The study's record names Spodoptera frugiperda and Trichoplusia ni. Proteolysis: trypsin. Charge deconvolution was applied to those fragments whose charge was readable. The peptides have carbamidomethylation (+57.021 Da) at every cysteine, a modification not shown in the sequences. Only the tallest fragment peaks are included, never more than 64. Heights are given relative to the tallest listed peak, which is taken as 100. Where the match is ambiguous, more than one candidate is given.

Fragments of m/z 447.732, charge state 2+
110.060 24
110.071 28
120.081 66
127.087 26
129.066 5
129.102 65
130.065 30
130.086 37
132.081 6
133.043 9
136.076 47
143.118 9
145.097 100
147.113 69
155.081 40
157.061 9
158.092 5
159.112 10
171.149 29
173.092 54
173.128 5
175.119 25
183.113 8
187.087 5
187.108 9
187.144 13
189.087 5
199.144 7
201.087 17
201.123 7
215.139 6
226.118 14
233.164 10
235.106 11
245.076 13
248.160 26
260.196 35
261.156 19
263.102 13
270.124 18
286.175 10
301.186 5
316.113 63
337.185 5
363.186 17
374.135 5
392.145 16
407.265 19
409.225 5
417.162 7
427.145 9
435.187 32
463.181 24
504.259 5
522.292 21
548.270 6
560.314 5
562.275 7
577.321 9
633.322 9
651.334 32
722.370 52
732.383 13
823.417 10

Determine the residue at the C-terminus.
Lysine, written K.

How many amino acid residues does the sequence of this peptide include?
The peptide is 8 residues long.

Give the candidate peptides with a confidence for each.
  ATAEDFIK - 0.99

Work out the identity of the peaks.
145.097 a2 | 147.113 y1 | 120.081 F immonium | 129.102 y1-H2O | 316.113 internal-AED | 173.092 b2 | 722.370 y6 | 155.081 b2-H2O | 130.086 y1-NH3 | 260.196 y2 | 651.334 y5 | 463.181 internal-AEDF | 522.292 y4 | 407.265 y3 | 201.087 internal-AE | 392.145 internal-EDF | 226.118 b3-H2O | 263.102 internal-DF | 245.076 internal-ED | 235.106 internal-DF-CO | 823.417 y7 | 633.322 y5-H2O | 417.162 internal-TAED | 374.135 internal-EDF-H2O

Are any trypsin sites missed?
Missed sites: 0.

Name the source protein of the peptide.
Engulfment and cell motility protein 1 (LOC118265391, A0A9R0CYY0, Spodoptera frugiperda), residues 484 to 491 (shared; other genes: 1).

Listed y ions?
y1, y2, y3, y4, y5, y6 and y7.